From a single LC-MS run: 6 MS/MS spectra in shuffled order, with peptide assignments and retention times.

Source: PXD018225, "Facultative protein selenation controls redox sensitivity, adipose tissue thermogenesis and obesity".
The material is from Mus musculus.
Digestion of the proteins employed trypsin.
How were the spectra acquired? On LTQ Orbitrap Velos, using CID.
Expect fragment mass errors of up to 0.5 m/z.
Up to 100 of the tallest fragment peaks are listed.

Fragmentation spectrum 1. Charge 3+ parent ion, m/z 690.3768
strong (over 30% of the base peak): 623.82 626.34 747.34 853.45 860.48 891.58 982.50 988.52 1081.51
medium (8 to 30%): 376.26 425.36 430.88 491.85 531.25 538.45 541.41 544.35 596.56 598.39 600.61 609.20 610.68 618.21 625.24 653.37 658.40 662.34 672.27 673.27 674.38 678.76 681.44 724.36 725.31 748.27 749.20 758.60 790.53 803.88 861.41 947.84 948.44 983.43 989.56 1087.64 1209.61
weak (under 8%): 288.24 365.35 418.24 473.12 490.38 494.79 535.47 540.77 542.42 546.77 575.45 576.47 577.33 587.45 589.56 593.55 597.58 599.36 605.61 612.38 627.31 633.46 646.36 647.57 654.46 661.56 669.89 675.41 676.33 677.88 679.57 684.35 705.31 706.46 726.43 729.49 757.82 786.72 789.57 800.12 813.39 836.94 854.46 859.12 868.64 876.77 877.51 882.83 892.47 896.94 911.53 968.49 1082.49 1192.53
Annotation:
* 288.24 = y2+
* 418.24 = b2+
* 425.36 = y3+
* 430.88 = b6++
* 491.85 = y8++
* 531.25 = b3+
* 538.45 = y4+
* 541.41 = y9++
* 544.35 = b8++
* 618.21 = b4+
* 662.34 = y11++
* 724.36 = y6+
* 725.31 = y6+ isotope
* 747.34 = b5+
* 748.27 = b5+ isotope
* 853.45 = y7+
* 854.46 = y7+ isotope
* 860.48 = b6+
* 861.41 = b6+ isotope
* 891.58 = b14++
* 948.44 = b15++
* 982.50 = y8+
* 983.43 = y8+ isotope
* 988.52 = b7+
* 989.56 = b7+ isotope
* 1081.51 = y9+
* 1082.49 = y9+ isotope
* 1087.64 = b8+
* 1209.61 = y10+
ID: (+229.16)-TSLSEIQVEEDALHLR
Conf.: 0.99
Recorded at 61.0 min

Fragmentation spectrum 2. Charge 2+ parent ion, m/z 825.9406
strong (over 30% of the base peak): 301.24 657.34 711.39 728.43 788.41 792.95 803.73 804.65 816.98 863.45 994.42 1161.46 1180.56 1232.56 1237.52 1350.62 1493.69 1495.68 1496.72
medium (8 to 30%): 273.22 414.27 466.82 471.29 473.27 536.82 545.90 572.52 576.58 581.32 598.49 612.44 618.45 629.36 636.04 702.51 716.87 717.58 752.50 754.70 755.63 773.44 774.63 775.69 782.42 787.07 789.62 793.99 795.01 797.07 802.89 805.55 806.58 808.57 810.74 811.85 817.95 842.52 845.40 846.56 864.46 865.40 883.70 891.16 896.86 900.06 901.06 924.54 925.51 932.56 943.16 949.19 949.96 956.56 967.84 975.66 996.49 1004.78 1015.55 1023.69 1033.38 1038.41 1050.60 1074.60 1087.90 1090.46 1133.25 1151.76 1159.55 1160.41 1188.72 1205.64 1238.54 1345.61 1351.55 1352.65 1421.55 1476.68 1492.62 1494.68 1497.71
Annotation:
* 273.22 = a1+
* 301.24 = b1+
* 414.27 = b2+
* 471.29 = b3+
* 618.45 = y6+
* 629.36 = a4+
* 657.34 = b4+
* 788.41 = b5+
* 816.98 = precursor-H2O++
* 845.40 = b6+
* 846.56 = b6+ isotope
* 863.45 = y9+
* 864.46 = y9+ isotope
* 932.56 = b7+
* 994.42 = y10+
* 1015.55 = b8-H2O+
* 1090.46 = b9+
* 1161.46 = b10+
* 1180.56 = y11+
* 1232.56 = b11+
* 1237.52 = y12+
* 1238.54 = y12+ isotope
* 1345.61 = b12+
* 1350.62 = y13+
* 1351.55 = y13+ isotope
* 1476.68 = b13+
ID: (+229.16)-ALGWMGSTGAALMR
Conf.: 0.99
Recorded at 71.3 min

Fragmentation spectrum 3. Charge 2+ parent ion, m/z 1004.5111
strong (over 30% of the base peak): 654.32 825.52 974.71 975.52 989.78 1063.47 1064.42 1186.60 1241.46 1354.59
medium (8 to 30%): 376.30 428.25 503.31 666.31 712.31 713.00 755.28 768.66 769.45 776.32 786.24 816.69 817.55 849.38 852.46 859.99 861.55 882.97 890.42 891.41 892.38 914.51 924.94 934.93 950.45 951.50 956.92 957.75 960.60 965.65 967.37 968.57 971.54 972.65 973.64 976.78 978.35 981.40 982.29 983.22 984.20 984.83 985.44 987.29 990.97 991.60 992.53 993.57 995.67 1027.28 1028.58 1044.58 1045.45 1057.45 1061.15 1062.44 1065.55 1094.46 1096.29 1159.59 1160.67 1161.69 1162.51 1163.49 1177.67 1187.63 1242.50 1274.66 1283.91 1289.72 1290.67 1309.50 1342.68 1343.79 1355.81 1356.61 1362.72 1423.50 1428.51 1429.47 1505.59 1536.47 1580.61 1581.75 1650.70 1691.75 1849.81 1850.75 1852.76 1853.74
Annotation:
* 428.25 = y4+
* 503.31 = b3+
* 654.32 = y6+
* 666.31 = b4+
* 914.51 = y8+
* 981.40 = b6+
* 982.29 = b6+ isotope
* 995.67 = precursor-H2O++
* 1094.46 = b7+
* 1241.46 = b8+
* 1242.50 = b8+ isotope
* 1342.68 = y11+
* 1343.79 = y11+ isotope
* 1354.59 = b9+
* 1505.59 = y12+
* 1580.61 = b11+
* 1581.75 = b11+ isotope
* 1691.75 = y14+
ID: (+229.16)-SGEYSC(+125.05)IFLPEPVGR
Conf.: 0.99
Recorded at 91.3 min

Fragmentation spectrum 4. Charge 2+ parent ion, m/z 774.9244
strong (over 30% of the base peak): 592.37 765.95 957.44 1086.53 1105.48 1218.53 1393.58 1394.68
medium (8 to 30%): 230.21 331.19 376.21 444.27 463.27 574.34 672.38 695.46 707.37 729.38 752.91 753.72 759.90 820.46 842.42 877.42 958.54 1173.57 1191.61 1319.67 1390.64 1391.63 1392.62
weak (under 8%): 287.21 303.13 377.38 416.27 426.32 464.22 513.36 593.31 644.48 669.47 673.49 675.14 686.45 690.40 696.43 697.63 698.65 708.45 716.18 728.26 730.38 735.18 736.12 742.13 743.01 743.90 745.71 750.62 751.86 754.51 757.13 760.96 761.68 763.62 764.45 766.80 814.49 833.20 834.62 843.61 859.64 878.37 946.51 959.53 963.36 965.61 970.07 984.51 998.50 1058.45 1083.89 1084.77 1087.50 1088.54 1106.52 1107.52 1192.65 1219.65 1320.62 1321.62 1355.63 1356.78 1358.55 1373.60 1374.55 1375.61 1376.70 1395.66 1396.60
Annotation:
* 303.13 = a1+
* 331.19 = b1+
* 376.21 = y1+
* 377.38 = y1+ isotope
* 416.27 = a2+
* 426.32 = b2-H2O+
* 444.27 = b2+
* 463.27 = y2+
* 464.22 = y2+ isotope
* 574.34 = y3-H2O+
* 592.37 = y3+
* 593.31 = y3+ isotope
* 672.38 = b3+
* 673.49 = b3+ isotope
* 690.40 = y4-NH3+
* 707.37 = y4+
* 708.45 = y4+ isotope
* 729.38 = b4+
* 730.38 = b4+ isotope
* 765.95 = precursor-H2O++
* 814.49 = a5+
* 820.46 = y5+
* 842.42 = b5+
* 843.61 = b5+ isotope
* 877.42 = y6+
* 878.37 = y6+ isotope
* 957.44 = b6+
* 958.54 = b6+ isotope
* 1086.53 = b7+
* 1105.48 = y7+
* 1106.52 = y7+ isotope
* 1173.57 = b8+
* 1218.53 = y8+
* 1219.65 = y8+ isotope
ID: (+229.16)-TLC(+125.05)GLDESK(+229.16)
Conf.: 0.99
Recorded at 44.2 min

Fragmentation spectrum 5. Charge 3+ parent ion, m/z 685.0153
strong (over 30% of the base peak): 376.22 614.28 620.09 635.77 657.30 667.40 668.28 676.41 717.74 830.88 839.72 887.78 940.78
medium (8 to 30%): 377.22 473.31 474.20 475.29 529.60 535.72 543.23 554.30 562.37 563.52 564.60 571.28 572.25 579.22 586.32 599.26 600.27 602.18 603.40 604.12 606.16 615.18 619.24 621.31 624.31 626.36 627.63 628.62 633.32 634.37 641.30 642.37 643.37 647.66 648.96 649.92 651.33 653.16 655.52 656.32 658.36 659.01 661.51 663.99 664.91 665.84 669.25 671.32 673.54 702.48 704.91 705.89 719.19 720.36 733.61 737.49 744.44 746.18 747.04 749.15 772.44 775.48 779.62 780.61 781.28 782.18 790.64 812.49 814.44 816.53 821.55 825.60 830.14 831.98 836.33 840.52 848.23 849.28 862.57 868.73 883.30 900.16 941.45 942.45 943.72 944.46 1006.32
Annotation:
* 376.22 = y1+
* 377.22 = y1+ isotope
* 475.29 = y2+
* 554.30 = b10++
* 562.37 = y3+
* 603.40 = y10++
* 620.09 = b5+
* 633.32 = y4+
* 717.74 = y12++
* 719.19 = b6+
* 720.36 = b6+ isotope
* 825.60 = y14++
* 839.72 = b16++
* 848.23 = b7+
* 849.28 = b7+ isotope
* 940.78 = y16++
ID: (+42.01)-MDDSEVESTASILASVK(+229.16)
Conf.: 0.99
Recorded at 126.0 min

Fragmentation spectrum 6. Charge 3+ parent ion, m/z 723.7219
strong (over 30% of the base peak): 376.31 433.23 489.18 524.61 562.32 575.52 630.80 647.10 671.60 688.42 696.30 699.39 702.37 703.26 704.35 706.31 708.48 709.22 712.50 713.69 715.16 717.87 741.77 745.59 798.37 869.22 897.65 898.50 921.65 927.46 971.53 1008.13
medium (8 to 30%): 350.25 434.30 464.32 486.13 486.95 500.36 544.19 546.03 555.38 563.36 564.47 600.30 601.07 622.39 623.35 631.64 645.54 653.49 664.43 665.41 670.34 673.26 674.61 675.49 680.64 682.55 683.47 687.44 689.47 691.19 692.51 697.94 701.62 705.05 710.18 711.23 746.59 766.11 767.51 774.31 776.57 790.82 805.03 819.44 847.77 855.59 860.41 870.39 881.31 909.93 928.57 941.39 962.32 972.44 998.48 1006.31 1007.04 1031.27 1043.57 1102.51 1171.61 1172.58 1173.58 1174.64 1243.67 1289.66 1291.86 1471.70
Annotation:
* 350.25 = y4++
* 376.31 = y1+
* 433.23 = y2+
* 434.30 = y2+ isotope
* 464.32 = y5++
* 562.32 = y3+
* 563.36 = y3+ isotope
* 575.52 = b3+
* 664.43 = y9++
* 688.42 = b4+
* 689.47 = b4+ isotope
* 699.39 = y4+
* 717.87 = precursor-H2O+++
* 741.77 = y11++
* 745.59 = b5+
* 746.59 = b5+ isotope
* 798.37 = y12++
* 869.22 = b13++
* 897.65 = b14++
* 927.46 = y5+
* 928.57 = y5+ isotope
* 971.53 = b7+
* 972.44 = b7+ isotope
* 998.48 = y6+
* 1171.61 = b9+
ID: (+229.16)-VFVLGPEAEAC(+125.05)HEGK(+229.16)
Conf.: 0.99
Recorded at 55.1 min